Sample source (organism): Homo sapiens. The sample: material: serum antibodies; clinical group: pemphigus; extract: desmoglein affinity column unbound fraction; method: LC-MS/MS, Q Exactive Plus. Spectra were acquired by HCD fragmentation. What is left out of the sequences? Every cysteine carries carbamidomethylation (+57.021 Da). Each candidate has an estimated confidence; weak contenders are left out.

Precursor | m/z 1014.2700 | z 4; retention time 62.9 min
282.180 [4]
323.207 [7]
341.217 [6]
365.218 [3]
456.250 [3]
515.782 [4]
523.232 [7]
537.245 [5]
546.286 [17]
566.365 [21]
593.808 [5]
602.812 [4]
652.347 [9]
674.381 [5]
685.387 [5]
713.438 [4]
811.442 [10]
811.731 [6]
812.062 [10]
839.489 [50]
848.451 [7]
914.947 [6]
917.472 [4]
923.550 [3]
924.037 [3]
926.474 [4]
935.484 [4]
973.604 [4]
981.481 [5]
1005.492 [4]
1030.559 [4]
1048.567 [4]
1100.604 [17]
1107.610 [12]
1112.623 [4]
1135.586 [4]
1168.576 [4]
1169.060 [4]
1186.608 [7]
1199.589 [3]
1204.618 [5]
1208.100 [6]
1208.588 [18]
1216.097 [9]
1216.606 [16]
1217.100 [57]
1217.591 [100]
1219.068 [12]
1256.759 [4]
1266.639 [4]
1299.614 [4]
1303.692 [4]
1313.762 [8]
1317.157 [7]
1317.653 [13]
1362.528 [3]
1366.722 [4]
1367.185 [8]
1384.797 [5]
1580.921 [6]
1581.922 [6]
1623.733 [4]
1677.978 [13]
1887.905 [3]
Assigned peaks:
546.286,y5
674.381,y6
811.442,y7
926.474,y8
1299.614,y11
1169.060,y21++
1217.591,y22++
812.062,y22+++
1317.653,y24++
1367.185,y25++
341.217,b3
685.387,b7
848.451,b8
935.484,b9
1048.567,b10
1135.586,b11
1887.905,y16-H2O
1208.588,y22-H2O++
323.207,b3-H2O
917.472,b9-H2O
1030.559,b10-H2O
1204.618,b12-H2O
1303.692,b13-H2O
1107.610,a11
Best hit: VLQSSGLYSLSSVVTVPSSSLGTQTYICNVN(+0.98)HKPSNTK [65%] or VLQSSGLYSLSSVVTVPSSSLGTQTYICNVNHKPSNTK via the M+1 peak [20%] or VLQSSGLYSLSSVVTVPSSSLGTQTYICN(+0.98)VNHKPSNTK [5%]